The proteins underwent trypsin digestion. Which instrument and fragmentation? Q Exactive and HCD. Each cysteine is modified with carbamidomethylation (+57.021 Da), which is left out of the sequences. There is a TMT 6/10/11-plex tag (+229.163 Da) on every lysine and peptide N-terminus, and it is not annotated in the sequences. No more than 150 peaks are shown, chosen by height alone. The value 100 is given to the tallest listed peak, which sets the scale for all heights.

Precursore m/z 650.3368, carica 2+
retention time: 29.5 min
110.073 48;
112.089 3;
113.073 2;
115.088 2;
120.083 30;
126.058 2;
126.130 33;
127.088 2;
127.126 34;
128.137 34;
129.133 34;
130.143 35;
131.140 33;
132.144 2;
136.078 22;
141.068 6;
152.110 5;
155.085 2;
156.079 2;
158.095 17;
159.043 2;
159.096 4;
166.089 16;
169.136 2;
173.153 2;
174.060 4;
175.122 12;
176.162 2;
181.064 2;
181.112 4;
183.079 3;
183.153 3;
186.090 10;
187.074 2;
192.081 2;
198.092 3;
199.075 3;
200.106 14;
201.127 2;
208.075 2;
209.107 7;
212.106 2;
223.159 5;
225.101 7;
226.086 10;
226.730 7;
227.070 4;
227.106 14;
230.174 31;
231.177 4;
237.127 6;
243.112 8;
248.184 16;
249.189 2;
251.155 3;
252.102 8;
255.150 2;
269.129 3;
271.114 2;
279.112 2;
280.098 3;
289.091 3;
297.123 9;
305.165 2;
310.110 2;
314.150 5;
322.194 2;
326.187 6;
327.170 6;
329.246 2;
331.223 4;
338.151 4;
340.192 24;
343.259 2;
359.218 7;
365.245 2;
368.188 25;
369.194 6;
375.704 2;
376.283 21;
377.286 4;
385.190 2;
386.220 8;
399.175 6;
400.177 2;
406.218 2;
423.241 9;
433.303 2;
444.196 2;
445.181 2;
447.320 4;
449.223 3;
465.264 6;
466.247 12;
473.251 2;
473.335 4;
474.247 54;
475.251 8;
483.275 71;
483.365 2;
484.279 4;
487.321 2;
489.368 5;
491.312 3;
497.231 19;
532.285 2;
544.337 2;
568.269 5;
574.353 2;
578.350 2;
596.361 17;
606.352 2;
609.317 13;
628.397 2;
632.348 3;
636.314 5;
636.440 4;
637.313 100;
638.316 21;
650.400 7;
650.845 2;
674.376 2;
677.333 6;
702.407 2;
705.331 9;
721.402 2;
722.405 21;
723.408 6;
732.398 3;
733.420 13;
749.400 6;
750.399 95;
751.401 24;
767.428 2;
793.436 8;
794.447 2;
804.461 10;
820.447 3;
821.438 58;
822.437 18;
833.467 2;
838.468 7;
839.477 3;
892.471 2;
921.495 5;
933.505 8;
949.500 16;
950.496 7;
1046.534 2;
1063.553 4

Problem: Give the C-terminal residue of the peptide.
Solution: Phenylalanine, i.e. F.

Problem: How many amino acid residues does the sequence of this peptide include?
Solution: Residue count: 9.

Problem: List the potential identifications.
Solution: EDYLAQNAF [near certain]

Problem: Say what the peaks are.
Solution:
120.083	imm(F)
126.130	tag reporter
127.126	tag reporter
128.137	tag reporter
129.133	tag reporter
130.143	tag reporter
131.140	tag reporter
132.144	tag reporter 13C
136.078	imm(Y)
166.089	y1+
230.174	cleaved tag
231.177	cleaved tag 13C
237.127	y2+
314.150	AQN internal
331.223	a1+
359.218	b1+
385.190	AQNA internal
474.247	b2+
475.251	b2+ 13C
609.317	a3+
637.313	b3+
638.316	b3+ 13C
722.405	a4+
723.408	a4+ 13C
750.399	b4+
751.401	b4+ 13C
793.436	a5+
794.447	a5+ 13C
821.438	b5+
822.437	b5+ 13C
921.495	a6+
949.500	b6+
950.496	b6+ 13C